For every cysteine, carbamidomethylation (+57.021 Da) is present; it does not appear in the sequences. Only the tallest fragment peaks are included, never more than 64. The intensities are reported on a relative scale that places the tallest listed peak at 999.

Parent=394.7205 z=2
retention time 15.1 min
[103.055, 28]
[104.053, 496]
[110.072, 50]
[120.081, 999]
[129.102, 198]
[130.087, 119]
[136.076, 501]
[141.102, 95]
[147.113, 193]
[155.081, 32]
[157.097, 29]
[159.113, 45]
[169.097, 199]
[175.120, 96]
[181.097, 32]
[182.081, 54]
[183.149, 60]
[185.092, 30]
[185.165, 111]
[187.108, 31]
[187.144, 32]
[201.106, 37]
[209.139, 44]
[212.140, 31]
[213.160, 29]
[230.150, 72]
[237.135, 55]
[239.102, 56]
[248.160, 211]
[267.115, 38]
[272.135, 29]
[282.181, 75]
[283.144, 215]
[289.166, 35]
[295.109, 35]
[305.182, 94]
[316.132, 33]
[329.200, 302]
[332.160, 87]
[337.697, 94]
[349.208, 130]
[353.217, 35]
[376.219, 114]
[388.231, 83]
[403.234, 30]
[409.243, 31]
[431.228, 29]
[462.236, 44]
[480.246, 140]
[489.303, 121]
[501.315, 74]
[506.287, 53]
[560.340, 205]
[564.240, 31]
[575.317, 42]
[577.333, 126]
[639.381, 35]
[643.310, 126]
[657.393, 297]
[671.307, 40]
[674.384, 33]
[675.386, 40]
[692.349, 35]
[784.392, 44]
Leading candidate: MPALAGTK (99%)
Molecular formula: C34H61N9O10S
Theoretical neutral mass: 787.4262 Da
Error: +0.3 ppm
Matched intensity: 38%
Residues whose order the peaks leave open: none
Ion assignments: immonium M at 104.053, y1-H2O at 129.102, y1-NH3 at 130.087, y1 at 147.113, a2 at 201.106, y2-H2O at 230.150, y2 at 248.160, PAL internal at 282.181, y3 at 305.182, y7++ at 329.200, PALA internal at 353.217, y4 at 376.219, y5 at 489.303, y6 at 560.340, y7-H2O at 639.381, y7 at 657.393

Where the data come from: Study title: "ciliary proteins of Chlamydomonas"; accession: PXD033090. The sample was taken from Chlamydomonas reinhardtii. Recorded for this sample: strain: 21gr (CC-1690, mt+); genotype: wild type; material: cilia. Peptides were generated by digestion with trypsin. Instrument = Q Exactive HF; fragmentation = HCD.